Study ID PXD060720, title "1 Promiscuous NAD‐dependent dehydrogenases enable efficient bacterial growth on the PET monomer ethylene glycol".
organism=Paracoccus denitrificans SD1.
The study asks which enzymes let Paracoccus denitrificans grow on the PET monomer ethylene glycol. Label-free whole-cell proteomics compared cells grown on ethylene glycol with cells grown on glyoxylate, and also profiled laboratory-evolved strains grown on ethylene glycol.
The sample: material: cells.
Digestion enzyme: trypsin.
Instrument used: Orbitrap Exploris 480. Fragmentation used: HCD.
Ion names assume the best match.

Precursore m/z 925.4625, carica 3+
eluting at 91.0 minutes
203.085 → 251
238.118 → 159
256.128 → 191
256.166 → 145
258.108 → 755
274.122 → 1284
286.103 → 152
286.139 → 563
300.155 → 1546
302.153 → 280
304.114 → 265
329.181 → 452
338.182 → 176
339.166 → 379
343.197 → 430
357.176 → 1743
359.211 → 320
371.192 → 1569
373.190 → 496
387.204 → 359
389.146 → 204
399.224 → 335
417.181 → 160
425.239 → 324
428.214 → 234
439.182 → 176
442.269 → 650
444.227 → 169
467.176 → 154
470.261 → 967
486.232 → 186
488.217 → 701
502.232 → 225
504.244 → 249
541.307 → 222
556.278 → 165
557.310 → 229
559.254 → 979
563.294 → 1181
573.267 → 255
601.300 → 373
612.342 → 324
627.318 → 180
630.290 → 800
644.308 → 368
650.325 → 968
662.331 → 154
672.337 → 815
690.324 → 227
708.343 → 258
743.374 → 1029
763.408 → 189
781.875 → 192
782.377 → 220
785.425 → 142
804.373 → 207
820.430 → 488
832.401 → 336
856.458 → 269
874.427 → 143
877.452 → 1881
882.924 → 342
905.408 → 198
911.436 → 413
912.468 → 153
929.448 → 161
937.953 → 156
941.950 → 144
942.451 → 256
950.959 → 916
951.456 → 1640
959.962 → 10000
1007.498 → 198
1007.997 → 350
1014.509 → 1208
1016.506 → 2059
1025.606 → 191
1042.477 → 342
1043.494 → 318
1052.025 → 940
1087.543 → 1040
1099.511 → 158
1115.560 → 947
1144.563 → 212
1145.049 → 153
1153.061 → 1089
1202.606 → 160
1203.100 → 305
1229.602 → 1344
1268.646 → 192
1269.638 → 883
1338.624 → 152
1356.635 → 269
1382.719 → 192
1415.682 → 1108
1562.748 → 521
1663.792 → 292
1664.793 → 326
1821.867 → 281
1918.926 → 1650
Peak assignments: y2 +YR = 338.182, y4 +PQ = 563.294, y5 +S = 650.325, y6 +L = 763.408, y7 +G = 820.430, y8 +G = 877.452, y9 +H = 1014.509, y10 +T = 1115.560, y11 +N = 1229.602, y12 +W = 1415.682, y12(2+) = 708.343, y13 +F = 1562.748, y13(2+) = 781.875, y14 +T = 1663.792, y14(2+) = 832.401, y15(2+) +T = 882.924, y16 +G = 1821.867, y16(2+) = 911.436, y17 +P = 1918.926, y17(2+) = 959.962, y18(2+) +L = 1016.506, y19(2+) +A = 1052.025, y20(2+) +A = 1087.543, y21(2+) +M = 1153.061, y22(2+) +V = 1202.606, b3 +IAD = 300.155, b4 +A = 371.192, b5 +V = 470.261, b6 +M = 601.300, b7 +A = 672.337, b8 +A = 743.374, b9 +L = 856.458, y17-H2O(2+) = 950.959, y17-NH3(2+) = 951.456, y18-H2O(2+) = 1007.498, y18-NH3(2+) = 1007.997, a4 = 343.197, a5 = 442.269, int. MA = 203.085, int. PGT-H2O = 238.118, int. PGT = 256.128, int. AAL = 256.166, int. ADA = 258.108, int. MAA = 274.122, int. DAV = 286.139, int. AVM = 302.153, int. ADAV = 357.176, int. AVMA = 373.190, int. MAAL = 387.204, int. DAVM = 417.181, int. PGTTF = 504.244, int. PGTTFW = 690.324, y13(2+) isotope = 782.377, y22(2+) isotope = 1203.100, y14 isotope = 1664.793
Proposed peptide: IADAVMAALPGTTFWNTHGGLSPQYR
Est. probability: 99%
Other contenders: none
PTMs: none | Formula: C125H188N34O36S | Monoisotopic mass: 2773.3646 Da | Intensity explained: 79% | Protein's organism: Paracoccus denitrificans | Precursor neutral mass: 2773.366 Da